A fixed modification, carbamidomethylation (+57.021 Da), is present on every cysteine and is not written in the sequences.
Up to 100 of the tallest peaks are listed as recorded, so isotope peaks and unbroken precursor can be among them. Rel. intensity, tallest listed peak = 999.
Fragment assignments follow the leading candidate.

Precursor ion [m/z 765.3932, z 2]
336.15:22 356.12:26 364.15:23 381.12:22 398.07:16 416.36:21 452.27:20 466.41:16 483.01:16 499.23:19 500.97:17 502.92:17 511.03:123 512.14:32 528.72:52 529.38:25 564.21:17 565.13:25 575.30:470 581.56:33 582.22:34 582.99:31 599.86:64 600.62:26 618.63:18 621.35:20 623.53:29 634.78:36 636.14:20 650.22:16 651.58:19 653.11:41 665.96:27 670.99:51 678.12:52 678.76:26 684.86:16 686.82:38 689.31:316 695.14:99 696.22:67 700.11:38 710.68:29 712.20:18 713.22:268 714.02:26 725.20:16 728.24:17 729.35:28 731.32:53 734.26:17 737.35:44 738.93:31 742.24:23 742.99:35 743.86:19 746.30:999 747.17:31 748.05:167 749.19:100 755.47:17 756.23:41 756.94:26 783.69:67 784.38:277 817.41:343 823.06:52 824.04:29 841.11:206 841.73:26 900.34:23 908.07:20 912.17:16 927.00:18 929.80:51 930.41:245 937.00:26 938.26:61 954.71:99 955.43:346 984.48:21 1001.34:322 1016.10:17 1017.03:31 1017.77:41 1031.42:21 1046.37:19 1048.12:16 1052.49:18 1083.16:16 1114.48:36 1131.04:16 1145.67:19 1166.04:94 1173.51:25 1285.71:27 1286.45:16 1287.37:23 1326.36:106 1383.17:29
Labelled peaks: 364.15: y3+, 575.30: y5+, 689.31: y6+, 746.30: y7+, 817.41: y8+, 930.41: y9+, 1001.34: y10+, 1114.48: y11+, 529.38: b5+, 713.22: b7+, 784.38: b8+, 841.11: b9+, 955.43: b10+, 1326.36: b13+, 984.48: y10-NH3+, 511.03: b5-H2O+, 582.22: b6-H2O+, 695.14: b7-H2O+, 714.02: b7+ isotope, 747.17: y7+ isotope
Proposed sequence: SNITIALAGNPNCGK
Estimated probability: 0.99
Mods: only the fixed ones | Monoisotopic mass: 1528.7668 Da | Precursor mass error: +3.3 ppm | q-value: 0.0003 | From protein: Ferrous iron transport protein B (Amuc_1088, B2UR29) | Position in protein: 2-16 | Taxon: Akkermansia muciniphila

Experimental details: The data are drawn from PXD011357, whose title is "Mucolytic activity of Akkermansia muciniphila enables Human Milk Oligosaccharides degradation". The sample was obtained from Akkermansia muciniphila ATCC BAA-835. For digestion, trypsin was used. The fragmentation method was CID, and the measurements were made on LTQ Orbitrap. Fragment masses are of low resolution, good to about 0.5 m/z.